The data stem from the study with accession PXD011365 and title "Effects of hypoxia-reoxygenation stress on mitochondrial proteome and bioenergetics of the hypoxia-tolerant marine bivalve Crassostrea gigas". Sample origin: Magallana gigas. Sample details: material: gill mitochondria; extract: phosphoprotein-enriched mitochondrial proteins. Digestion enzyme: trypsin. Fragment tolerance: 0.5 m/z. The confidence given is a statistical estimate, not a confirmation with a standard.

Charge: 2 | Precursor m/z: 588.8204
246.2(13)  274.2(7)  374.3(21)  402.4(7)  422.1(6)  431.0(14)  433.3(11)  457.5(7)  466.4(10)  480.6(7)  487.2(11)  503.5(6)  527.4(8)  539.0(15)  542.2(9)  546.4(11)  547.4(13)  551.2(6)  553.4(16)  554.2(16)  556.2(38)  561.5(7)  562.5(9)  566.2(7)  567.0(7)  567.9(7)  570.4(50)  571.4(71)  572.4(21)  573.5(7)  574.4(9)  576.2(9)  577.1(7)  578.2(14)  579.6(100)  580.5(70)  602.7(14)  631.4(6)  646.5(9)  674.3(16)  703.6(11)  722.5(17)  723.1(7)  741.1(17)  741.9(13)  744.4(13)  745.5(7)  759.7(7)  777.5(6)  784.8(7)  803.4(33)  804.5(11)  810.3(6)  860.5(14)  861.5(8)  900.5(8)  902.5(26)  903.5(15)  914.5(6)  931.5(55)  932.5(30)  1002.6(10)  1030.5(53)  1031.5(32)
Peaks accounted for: y2 +VK (246.2); y4 +GA (374.3); y5 +E (503.5); y6 +Q (631.4); y7 +I (744.4); b3 +RFE (433.3); b4 +I (546.4); b5 +Q (674.3); b6 +E (803.4); b7 +G (860.5); b7^2 (431.0); b8 +A (931.5); b8^2 (466.4); b9 +V (1030.5); b8-NH3 (914.5); y9-H2O or a9 (1002.6); parent-H2O^2 (579.6); y7 iso1 (745.5); b6 iso1 (804.5); b7 iso1 (861.5); b8 iso1 (932.5); b9 iso1 (1031.5)
Likeliest peptide: RFEIQEGAVK
Posterior probability: 99%
Alternatives: none close
Mods: none
Chemical formula: C52H85N15O16
Precursor mass error: -3.1 ppm
Intensity explained: 44%
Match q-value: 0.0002